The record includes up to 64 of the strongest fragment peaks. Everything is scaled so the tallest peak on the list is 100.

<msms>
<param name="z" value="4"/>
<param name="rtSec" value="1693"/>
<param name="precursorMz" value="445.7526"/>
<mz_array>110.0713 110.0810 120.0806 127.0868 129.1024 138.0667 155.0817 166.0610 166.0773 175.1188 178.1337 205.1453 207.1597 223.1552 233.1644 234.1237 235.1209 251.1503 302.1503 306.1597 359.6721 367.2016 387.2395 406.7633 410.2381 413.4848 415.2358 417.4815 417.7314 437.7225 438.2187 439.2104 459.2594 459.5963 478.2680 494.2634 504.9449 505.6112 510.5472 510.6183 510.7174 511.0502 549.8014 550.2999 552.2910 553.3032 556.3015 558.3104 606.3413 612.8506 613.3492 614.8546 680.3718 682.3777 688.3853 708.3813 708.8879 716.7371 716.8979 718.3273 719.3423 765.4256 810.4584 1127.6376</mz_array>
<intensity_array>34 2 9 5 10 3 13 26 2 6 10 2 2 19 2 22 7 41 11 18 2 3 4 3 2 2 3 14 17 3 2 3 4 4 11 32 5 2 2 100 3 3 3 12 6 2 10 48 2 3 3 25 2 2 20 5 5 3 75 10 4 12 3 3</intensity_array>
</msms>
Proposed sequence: LHPGFIKLRPWEMR (prob. 0.99)
Theoretical neutral mass: 1778.9766 Da
Explained intensity: 80%
Cleavages seen: 12 of 13
Source protein: Tetratricopeptide TPR_2 repeat protein (Amuc_0025, B2UL83)
Residues: 238-251
What each peak is:
175.1188 y1
306.1597 y2
718.3273 y5
359.6721 y5²⁺
437.7225 y6²⁺
494.2634 y7²⁺
558.3104 y8²⁺
614.8546 y9²⁺
410.2381 y9³⁺
688.3853 y10²⁺
459.2594 y10³⁺
716.8979 y11²⁺
478.2680 y11³⁺
765.4256 y12²⁺
510.6183 y12³⁺
556.3015 y13³⁺
417.4815 y13⁴⁺
251.1503 b2
552.2910 b5
387.2395 b10³⁺
549.8014 y8-NH3²⁺
606.3413 y9-NH3²⁺
708.3813 y11-NH3²⁺
223.1552 a2
127.0868 int PG-CO
155.0817 int PG
235.1209 int HP
302.1503 int PGF
415.2358 int PGFI
439.2104 int HPGF
110.0713 H immonium
120.0806 F immonium
417.7314 y13⁴⁺ 13C
459.5963 y10³⁺ 13C
708.8879 y11-NH3²⁺ 13C

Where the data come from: Source organism: Akkermansia muciniphila ATCC BAA-835. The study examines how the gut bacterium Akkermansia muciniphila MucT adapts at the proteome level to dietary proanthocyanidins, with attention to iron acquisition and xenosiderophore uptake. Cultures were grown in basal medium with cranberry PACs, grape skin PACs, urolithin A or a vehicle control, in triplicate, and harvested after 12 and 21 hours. Digestion protease: trypsin. Fragmentation was carried out by HCD, with Orbitrap Exploris 480 as the instrument.